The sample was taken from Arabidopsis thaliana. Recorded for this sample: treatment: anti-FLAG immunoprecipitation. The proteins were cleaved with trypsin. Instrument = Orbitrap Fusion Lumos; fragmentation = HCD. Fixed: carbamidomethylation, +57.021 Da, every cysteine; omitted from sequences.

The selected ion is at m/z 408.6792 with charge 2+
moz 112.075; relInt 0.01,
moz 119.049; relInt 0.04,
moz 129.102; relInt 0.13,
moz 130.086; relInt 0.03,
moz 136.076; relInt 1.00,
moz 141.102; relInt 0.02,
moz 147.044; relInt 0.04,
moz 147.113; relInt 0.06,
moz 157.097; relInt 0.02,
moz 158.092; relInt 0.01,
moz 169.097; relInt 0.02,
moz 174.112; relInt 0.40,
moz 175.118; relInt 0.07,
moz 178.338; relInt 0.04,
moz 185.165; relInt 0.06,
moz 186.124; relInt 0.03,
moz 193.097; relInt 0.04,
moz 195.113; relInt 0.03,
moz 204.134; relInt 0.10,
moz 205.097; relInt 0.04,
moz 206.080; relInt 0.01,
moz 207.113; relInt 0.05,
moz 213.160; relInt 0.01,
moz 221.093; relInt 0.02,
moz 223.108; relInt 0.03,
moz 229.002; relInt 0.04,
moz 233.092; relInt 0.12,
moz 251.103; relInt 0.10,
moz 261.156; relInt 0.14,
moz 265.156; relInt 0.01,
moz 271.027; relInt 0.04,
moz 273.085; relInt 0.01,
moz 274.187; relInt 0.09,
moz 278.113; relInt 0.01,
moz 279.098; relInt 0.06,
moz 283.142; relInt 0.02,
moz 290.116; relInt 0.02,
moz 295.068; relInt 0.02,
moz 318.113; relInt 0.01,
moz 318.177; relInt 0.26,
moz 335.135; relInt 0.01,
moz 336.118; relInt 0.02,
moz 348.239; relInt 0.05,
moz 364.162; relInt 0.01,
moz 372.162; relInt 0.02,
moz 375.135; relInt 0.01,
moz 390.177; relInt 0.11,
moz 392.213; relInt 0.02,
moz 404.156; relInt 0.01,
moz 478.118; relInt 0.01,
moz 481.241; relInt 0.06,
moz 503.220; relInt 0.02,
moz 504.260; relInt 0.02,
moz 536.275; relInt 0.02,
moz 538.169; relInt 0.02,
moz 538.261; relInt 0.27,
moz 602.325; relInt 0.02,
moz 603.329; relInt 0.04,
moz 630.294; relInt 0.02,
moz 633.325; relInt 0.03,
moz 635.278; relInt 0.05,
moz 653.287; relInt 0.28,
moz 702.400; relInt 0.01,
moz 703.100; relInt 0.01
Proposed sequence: YDGYGGGK
Match probability: 99%
Also possible: none
Mods: none | Matched intensity: 61% | Cleavages seen: 7 of 7 | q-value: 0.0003 | Residues whose order the peaks leave open: none
Matched peaks: 147.113: y(1), 204.134: y(2), 261.156: y(3), 318.177: y(4), 481.241: y(5), 538.261: y(6), 653.287: y(7), 279.098: b(2), 336.118: b(3), 129.102: y(1)-H2O, 130.086: y(1)-NH3, 186.124: y(2)-H2O, 635.278: y(7)-H2O, 251.103: a(2), 193.097: internal GY-CO, 221.093: internal GY, 278.113: internal GYG, 335.135: internal GYGG, 136.076: imm. Y